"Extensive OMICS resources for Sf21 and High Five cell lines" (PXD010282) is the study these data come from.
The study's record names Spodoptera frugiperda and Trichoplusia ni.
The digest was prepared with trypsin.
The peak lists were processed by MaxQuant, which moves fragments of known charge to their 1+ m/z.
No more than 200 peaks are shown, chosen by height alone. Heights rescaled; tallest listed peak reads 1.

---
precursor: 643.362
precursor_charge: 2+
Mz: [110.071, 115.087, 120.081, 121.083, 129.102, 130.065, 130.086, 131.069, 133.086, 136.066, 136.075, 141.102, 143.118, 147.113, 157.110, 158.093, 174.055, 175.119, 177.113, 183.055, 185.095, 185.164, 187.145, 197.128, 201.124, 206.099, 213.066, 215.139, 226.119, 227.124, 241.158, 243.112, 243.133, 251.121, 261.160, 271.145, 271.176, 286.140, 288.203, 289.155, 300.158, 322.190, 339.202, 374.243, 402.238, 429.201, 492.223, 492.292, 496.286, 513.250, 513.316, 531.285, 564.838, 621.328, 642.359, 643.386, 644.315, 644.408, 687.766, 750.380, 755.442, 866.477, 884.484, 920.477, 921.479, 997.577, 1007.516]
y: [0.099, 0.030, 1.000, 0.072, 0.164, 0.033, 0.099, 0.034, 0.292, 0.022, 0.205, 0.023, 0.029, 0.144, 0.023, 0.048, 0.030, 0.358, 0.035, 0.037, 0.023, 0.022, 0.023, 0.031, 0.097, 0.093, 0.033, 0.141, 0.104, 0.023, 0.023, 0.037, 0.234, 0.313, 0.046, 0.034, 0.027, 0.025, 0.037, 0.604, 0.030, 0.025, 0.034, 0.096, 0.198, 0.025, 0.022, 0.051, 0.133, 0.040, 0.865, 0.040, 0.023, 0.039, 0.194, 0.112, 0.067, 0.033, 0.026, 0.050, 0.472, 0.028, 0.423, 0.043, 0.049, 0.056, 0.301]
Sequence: [+27.9949]-LFLELEPQLR
Certainty: fairly high
PTMs: formylation on the N-terminus; Chemical formula: C60H96N14O17; Bonds covered: 6 of 9; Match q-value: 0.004; Residues the ladder does not order: L1-F2, L5-E6, P7-Q8
Peak labels: 120.081 = immonium F, 513.316 = y4, 289.155 = b2, 755.442 = y6, 884.484 = y7, 175.119 = y1, 243.133 = internal LE, 402.238 = b3, 215.139 = internal LE-CO, 496.286 = y4-NH3, 226.119 = internal PQ, 374.243 = a3, 121.083 = immonium F M+1, 997.577 = y8, 158.093 = y1-NH3, 261.160 = a2, 531.285 = b4, 288.203 = y2, 339.202 = internal PQL, 271.145 = b2-H2O, 866.477 = y7-H2O, 271.176 = y2-NH3, 227.124 = internal PQ M+1, 157.110 = y1-H2O